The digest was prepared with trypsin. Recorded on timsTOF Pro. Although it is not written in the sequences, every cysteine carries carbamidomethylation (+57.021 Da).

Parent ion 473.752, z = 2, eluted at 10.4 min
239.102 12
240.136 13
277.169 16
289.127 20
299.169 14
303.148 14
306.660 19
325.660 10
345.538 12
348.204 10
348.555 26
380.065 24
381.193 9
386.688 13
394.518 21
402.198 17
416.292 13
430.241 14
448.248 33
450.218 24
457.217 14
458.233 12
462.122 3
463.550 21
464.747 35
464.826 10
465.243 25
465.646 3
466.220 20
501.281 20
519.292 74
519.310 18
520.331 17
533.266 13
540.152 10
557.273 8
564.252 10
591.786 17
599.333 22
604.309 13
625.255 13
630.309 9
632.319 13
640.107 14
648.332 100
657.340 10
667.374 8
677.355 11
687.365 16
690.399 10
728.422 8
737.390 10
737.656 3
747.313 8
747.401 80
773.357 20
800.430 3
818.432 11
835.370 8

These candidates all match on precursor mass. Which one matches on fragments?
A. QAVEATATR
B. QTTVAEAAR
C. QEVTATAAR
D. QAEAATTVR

The answer is A. b and y ions matched to peaks: 6 for A, 2 for B, 3 for C and 2 for D.

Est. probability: 99%
Fragment matches:
ion	m/z
b3	299.169
y4-18	430.241
y4	448.248
parent-18^2	464.747
parent-17^2	465.243
y5-18	501.281
y5	519.292
y6-18	630.309
y6	648.332
y7	747.401
y8-18	800.430
y8	818.432